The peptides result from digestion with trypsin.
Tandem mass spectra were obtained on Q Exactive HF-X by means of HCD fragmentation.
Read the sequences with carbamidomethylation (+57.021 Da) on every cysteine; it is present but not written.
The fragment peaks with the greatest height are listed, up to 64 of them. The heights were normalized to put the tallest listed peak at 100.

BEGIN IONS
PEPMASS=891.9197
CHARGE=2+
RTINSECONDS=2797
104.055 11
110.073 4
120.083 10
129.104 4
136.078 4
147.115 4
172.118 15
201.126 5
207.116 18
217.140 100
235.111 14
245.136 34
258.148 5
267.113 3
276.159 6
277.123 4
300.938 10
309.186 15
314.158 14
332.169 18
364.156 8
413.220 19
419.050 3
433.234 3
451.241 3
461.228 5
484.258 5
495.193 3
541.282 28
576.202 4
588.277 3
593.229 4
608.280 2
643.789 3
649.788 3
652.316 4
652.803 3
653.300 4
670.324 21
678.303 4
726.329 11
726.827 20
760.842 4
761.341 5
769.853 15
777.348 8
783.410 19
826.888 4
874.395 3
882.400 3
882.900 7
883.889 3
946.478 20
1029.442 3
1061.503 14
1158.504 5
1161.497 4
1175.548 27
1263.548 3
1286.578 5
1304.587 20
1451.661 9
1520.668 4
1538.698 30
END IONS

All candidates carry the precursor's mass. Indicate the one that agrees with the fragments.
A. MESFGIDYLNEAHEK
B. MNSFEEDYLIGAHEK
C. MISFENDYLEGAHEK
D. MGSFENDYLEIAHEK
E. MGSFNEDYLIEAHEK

Answer C: MISFENDYLEGAHEK.

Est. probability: 0.99
Fragment ions: imm. M (104.055) | imm. H (110.073) | imm. F (120.083) | y1-H2O (129.104) | imm. Y (136.078) | y1 (147.115) | internal IS (201.126) | internal SF-CO (207.116) | a2 (217.140) | internal SF (235.111) | b2 (245.136) | y2-H2O (258.148) | internal HE (267.113) | y2 (276.159) | internal FE (277.123) | b3-H2O (314.158) | b3 (332.169) | internal SFE (364.156) | y3 (413.220) | b4-H2O (461.228) | y4 (484.258) | y5 (541.282) | y10²⁺ (588.277) | b5 (608.280) | y11-H2O²⁺ (643.789) | y6-H2O (652.316) | y11²⁺ (652.803) | y6-NH3 (653.300) | y6 (670.324) | y12²⁺ (726.329) | y13-H2O²⁺ (760.842) | y13-NH3²⁺ (761.341) | y13²⁺ (769.853) | y7 (783.410) | y8 (946.478) | y9 (1061.503) | y10 (1175.548) | y11-H2O (1286.578) | y11 (1304.587) | y12 (1451.661) | y13 (1538.698)